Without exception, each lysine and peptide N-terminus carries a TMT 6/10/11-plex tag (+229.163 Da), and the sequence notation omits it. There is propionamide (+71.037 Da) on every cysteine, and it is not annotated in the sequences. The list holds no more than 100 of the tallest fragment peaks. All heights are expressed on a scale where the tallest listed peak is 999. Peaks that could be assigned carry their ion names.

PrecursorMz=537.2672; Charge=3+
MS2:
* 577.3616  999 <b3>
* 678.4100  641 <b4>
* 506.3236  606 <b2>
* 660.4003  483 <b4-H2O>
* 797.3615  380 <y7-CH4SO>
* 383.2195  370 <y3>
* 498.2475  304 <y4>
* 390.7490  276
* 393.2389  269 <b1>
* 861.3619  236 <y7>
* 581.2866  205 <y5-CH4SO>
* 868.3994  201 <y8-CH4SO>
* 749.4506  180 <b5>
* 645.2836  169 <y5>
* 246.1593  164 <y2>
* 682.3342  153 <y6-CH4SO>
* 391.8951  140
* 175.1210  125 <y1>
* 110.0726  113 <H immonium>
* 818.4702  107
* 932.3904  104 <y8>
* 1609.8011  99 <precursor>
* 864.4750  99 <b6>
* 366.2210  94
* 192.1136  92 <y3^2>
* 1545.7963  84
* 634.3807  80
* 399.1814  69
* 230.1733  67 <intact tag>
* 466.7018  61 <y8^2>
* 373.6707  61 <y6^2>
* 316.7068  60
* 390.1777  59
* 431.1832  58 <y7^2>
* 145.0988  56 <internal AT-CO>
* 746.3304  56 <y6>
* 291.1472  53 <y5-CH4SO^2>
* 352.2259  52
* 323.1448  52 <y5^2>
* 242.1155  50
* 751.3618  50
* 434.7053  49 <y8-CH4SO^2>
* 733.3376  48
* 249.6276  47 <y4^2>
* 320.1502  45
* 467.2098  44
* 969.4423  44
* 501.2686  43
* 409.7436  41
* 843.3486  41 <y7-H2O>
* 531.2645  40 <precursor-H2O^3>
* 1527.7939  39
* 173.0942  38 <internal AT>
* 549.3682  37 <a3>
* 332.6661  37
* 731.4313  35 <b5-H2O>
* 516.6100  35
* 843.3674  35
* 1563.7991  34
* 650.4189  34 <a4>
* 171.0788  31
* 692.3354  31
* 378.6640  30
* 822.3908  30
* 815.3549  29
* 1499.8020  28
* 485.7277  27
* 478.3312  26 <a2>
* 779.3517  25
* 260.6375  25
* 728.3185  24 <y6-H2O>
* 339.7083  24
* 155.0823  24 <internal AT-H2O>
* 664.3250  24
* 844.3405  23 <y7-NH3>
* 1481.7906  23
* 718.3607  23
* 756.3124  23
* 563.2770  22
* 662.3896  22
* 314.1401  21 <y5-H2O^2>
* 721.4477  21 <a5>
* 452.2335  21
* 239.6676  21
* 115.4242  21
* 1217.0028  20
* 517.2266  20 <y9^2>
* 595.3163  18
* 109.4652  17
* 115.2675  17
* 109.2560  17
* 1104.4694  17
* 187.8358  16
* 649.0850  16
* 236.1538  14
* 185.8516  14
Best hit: YLATAS(fo)TM(ox)DHAR
Conf.: 90%
PTMs: formylation on S6 and oxidation on M8
Molecular formula: C65[13C]4H109N18[15N]O23S
Theoretical neutral mass: 1608.7769 Da
Bond coverage: 11 of 11
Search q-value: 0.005
Species: Mus musculus
Precursor neutral mass: 1608.780 Da

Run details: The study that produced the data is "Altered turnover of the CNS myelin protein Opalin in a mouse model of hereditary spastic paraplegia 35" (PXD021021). The specimen is from Mus musculus. The study asks how loss of fatty acid 2-hydroxylase (FA2H), the cause of spastic paraplegia 35, changes the protein make-up of central nervous system myelin. Brain myelin from wild-type and FA2H knockout mice aged 6, 13 and 17 months was compared by TMT-labelled quantitative proteomics. Experimental condition: material: brain myelin; mixed conditions: wild type and FA2H knockout at 6, 13 and 17 months. Enzyme: trypsin. MS used: LTQ Orbitrap Velos. Where isotope peaks gave a fragment's charge, it was converted to its singly charged m/z.